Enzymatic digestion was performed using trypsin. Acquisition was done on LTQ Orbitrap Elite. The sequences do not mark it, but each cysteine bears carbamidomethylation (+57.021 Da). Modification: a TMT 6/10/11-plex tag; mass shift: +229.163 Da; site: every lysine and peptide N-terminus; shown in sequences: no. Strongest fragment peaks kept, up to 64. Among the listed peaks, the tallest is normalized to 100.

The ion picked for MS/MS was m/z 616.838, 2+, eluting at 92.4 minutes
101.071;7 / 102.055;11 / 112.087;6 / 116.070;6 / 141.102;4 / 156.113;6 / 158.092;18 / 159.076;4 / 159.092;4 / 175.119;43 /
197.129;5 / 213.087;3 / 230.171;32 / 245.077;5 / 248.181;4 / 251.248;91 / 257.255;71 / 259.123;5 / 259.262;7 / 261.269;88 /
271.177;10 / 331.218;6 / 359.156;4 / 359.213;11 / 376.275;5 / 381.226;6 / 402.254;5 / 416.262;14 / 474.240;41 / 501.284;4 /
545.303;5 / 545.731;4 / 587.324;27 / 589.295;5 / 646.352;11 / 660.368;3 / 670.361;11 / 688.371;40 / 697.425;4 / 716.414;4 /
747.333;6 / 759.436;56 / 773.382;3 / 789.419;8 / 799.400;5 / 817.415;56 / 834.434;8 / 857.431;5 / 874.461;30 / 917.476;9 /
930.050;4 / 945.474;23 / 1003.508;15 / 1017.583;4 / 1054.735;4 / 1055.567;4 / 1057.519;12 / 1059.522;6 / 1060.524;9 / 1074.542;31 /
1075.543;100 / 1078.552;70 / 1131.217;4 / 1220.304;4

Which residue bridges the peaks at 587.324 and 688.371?
The distance between the peaks is 101.047, which fits the residue mass of threonine (T), 101.048.

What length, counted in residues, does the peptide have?
8 residues in total.

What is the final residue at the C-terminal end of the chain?
Arginine, i.e. R.

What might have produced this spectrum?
{"EDLTEQLR": "99%"}

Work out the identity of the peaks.
* 759.44 = y6
* 817.42 = b5
* 175.12 = y1
* 474.24 = b2
* 688.37 = b4
* 230.17 = tag ion
* 874.46 = y7
* 587.32 = b3
* 945.47 = b6
* 158.09 = y1-NH3
* 416.26 = y3
* 102.06 = E immonium
* 359.21 = b1
* 670.36 = b4-H2O
* 646.35 = y5
* 271.18 = y2-NH3
* 917.48 = a6
* 789.42 = a5
* 101.07 = Q immonium
* 112.09 = R-NH3 immonium
* 331.22 = a1
* 545.30 = y4
* 799.40 = b5-H2O
* 857.43 = y7-NH3
* 359.16 = internal TEQ

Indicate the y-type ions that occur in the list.
y1, y3, y4, y5, y6 and y7.

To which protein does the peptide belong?
TIR domain-containing protein (MGAL_10B013176, A0A8B6DNE6), residues 663 to 670; number of other genes with the same peptide: 1.

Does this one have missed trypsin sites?
Missed sites: 0.